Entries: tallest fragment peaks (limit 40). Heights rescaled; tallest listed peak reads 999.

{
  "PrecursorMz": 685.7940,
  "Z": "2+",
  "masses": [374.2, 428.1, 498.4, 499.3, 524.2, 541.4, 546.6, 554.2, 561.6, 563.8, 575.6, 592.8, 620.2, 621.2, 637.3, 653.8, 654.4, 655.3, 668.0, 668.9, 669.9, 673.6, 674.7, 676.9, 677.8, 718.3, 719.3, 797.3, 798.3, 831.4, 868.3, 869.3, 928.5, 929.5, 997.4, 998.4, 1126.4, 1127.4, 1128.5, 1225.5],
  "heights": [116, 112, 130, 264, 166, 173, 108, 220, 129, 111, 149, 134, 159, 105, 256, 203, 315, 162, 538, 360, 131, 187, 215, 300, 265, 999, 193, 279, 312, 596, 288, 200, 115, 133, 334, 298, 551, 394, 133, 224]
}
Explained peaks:
554.2	y(4)
797.3	y(6) +DQ
868.3	y(7) +A
997.4	y(8) +E
499.3	y(8)²⁺
1126.4	y(9) +E
563.8	y(9)²⁺
620.2	y(10)²⁺ +L
374.2	b(3) +MLE
676.9	prec-H2O²⁺
869.3	y(7) M+1
1127.4	y(9) M+1
Suggested sequence: MLEEADQDYEK (prob. 99%)
Modified residues: none
Calculated monoisotopic mass: 1369.5708 Da
Precursor mass error: +2.0 ppm
Matched intensity: 32%
Bond coverage: 6 of 10
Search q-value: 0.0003
From protein: RuBisCO large subunit-binding protein subunit beta, chloroplastic (KP509_32G022500, A0A8T2QS04)
Residues: 435-445
Precursor neutral mass: 1369.573 Da
Order taken from the database: D6-Q7, D8-K11

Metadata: The material is from Ceratopteris richardii. The proteins underwent trypsin digestion. MS instrument: Orbitrap Fusion. Low-resolution MS/MS; allow 0.5 m/z on fragment masses.